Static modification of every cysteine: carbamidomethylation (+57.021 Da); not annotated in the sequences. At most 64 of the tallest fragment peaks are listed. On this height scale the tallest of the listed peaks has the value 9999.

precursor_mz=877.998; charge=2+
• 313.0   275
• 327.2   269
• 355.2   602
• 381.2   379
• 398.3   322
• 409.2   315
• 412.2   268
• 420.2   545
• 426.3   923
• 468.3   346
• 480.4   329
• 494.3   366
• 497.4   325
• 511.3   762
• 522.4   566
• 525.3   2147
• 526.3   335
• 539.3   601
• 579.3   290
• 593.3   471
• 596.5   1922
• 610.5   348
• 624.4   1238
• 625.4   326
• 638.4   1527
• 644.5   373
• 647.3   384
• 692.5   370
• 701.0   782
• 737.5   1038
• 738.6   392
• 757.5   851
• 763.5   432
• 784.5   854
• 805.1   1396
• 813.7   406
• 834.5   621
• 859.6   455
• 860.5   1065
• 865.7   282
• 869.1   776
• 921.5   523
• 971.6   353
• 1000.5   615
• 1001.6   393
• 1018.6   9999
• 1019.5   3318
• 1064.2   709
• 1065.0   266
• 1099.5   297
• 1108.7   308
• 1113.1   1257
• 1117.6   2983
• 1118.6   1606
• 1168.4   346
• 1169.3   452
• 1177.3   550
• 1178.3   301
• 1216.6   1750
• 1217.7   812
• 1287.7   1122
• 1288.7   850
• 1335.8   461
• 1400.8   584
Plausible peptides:
#1 IGALLAVVPHHNISADK (confidence 0.99)
Formula: C79H131N23O22
Theoretical neutral mass: 1753.9839 Da
Explained intensity: 69%
Source protein: AMP-dependent synthetase/ligase domain-containing protein (Tb06.4M18.120, Q584V5)
Residues: 137-153
Taxon: Trypanosoma brucei
Neutral mass: 1753.981 Da
Identified fragments:
y4: 420.2
y6: 647.3
y7: 784.5
y8: 921.5
y9: 1018.6
y10: 1117.6
y11: 1216.6
y12: 1287.7
y12 2+: 644.5
y13: 1400.8
y13 2+: 701.0
y14 2+: 757.5
b4: 355.2
b5: 468.3
b6: 539.3
b7: 638.4
b8: 737.5
b9: 834.5
b10: 971.6
b11: 1108.7
b13: 1335.8
b16 2+: 805.1
y9-H2O: 1000.5
y10-H2O: 1099.5
b6-NH3: 522.4
a4: 327.2
a6: 511.3
a7: 610.5
parent-H2O 2+: 869.1
b8 iso1: 738.6
y9 iso1: 1019.5
y10 iso1: 1118.6
y11 iso1: 1217.7
y12 iso1: 1288.7

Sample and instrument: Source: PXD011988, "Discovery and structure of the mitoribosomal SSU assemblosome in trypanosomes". The sample was prepared from Trypanosoma brucei brucei TREU927. The proteins had been digested by trypsin. Spectra from LTQ Orbitrap Elite. Fragment tolerance: 0.5 m/z.